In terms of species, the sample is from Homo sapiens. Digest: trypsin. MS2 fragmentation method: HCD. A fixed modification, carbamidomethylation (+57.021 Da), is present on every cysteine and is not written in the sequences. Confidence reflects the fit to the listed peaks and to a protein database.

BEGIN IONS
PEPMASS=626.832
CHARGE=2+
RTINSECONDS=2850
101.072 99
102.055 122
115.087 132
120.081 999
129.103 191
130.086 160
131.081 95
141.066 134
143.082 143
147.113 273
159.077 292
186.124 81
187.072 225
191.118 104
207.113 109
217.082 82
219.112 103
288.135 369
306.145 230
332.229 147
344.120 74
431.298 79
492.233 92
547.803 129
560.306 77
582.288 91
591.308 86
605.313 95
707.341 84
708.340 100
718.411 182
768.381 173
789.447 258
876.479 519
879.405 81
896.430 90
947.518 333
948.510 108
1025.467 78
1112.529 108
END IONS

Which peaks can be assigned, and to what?
| m/z | ion |
|---|---|
| 147.113 | y1 |
| 332.229 | y3 |
| 431.298 | y4 |
| 718.411 | y7 |
| 789.447 | y8 |
| 876.479 | y9 |
| 947.518 | y10 |
| 547.803 | y11 2+ |
| 591.308 | y12 2+ |
| 159.077 | b2 |
| 306.145 | b3 |
| 129.103 | y1-H2O |
| 130.086 | y1-NH3 |
| 141.066 | b2-H2O |
| 288.135 | b3-H2O |
| 131.081 | a2 |
| 186.124 | int(GK) |
| 191.118 | int(FA-CO) |
| 219.112 | int(FA) |
| 102.055 | imm(E) |
| 120.081 | imm(F) |

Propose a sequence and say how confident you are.
ASFASASAEVGKK, very high, 99%

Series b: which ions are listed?
b2 and b3.